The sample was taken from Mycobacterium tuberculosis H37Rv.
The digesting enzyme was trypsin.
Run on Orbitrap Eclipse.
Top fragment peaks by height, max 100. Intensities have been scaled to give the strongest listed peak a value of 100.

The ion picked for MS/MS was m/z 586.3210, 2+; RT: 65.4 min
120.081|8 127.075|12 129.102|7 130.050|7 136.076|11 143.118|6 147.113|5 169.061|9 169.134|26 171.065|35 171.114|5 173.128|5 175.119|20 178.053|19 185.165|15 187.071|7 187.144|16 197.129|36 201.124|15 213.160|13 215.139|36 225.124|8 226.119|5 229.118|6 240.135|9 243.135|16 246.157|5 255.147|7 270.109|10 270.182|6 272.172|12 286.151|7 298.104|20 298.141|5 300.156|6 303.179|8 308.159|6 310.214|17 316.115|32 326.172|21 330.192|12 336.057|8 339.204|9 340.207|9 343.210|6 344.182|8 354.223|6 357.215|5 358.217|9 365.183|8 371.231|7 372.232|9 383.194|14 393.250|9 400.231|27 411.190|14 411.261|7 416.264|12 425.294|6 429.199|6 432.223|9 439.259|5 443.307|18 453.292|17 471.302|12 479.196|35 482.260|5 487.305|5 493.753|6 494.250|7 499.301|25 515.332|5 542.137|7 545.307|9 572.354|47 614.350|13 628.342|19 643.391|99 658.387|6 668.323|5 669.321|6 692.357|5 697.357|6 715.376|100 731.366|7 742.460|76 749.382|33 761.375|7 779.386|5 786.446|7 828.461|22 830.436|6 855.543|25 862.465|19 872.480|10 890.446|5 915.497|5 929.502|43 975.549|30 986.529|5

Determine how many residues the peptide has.
Peptide length = 11 residues.

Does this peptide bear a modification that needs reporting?
No modification to report.

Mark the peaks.
175.119 is y1 | 272.172 is y2 | 343.210 is y3 | 400.231 is y4 | 499.301 is y5 | 628.342 is y6 | 715.376 is y7 | 828.461 is y8 | 929.502 is y9 | 243.135 is b2 | 344.182 is b3 | 255.147 is y2-NH3 | 697.357 is y7-H2O | 225.124 is b2-H2O | 326.172 is b3-H2O | 439.259 is b4-H2O | 215.139 is a2 | 226.119 is int(GAP)

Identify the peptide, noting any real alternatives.
ELTISEVGAPR
How sure: very high
Close rivals: none
Likely also present: EGEIVAGVIQR [z=2] - 187.071 is b2 | 303.179 is y2 | 316.115 is b3 | 416.264 is y3 | 429.199 is b4 | 515.332 is y4 | 572.354 is y5 | 643.391 is y6 | 742.460 is y7 | 855.543 is y8